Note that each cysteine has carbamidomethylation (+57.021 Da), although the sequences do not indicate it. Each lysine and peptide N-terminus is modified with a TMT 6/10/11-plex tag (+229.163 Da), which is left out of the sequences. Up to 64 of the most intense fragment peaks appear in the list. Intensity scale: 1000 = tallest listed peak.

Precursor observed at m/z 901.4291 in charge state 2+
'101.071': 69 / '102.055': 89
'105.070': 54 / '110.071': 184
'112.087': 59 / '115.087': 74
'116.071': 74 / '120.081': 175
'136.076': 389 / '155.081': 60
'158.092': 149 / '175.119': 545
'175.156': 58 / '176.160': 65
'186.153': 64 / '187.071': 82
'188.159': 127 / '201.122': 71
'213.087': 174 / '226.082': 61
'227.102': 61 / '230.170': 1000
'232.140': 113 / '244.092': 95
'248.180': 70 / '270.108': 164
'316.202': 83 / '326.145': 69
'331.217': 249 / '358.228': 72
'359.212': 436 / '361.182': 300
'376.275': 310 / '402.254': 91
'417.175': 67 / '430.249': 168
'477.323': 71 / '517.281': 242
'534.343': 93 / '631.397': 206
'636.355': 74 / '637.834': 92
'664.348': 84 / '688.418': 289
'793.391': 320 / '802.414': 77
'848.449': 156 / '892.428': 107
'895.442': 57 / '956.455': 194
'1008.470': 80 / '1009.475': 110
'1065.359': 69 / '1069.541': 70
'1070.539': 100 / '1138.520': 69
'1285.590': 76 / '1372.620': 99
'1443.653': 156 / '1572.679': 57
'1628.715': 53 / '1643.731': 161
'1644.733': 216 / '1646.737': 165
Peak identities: 175.12 [y1]; 361.18 [y3]; 1008.47 [y8]; 359.21 [b1]; 430.25 [b2]; 517.28 [b3]; 664.35 [b4]; 793.39 [b5]; 956.46 [b6]; 1069.54 [b7]; 158.09 [y1-NH3]; 331.22 [a1]; 402.25 [a2]; 636.36 [a4]; 101.07 [Q immonium]; 102.06 [E immonium]; 112.09 [R-NH3 immonium]; 120.08 [F immonium]; 136.08 [Y immonium]; 230.17 [whole tag]; 1009.48 [y8 M+1]; 1070.54 [b7 M+1]
Call: EASFEYLQNEGER selected as M+1
Match confidence: fairly high
Bonds covered: 9 of 12
Neutral mass: 1800.844 Da (M+1 peak)
Residues whose order the peaks leave open: Q8-E10, G11-E12

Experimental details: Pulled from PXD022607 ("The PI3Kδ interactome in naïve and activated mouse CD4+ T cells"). The analysed material came from Mus musculus. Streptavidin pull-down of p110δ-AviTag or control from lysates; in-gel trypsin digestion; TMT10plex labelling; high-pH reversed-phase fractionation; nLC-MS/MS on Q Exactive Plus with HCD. Experimental condition: material: CD4+ T cell blasts; extract: streptavidin affinity purification; mixed: p110δ-AviTag vs control pull-down, unstimulated vs TCR-stimulated. The proteins were cleaved with trypsin. How were the spectra acquired? On Q Exactive Plus, using HCD.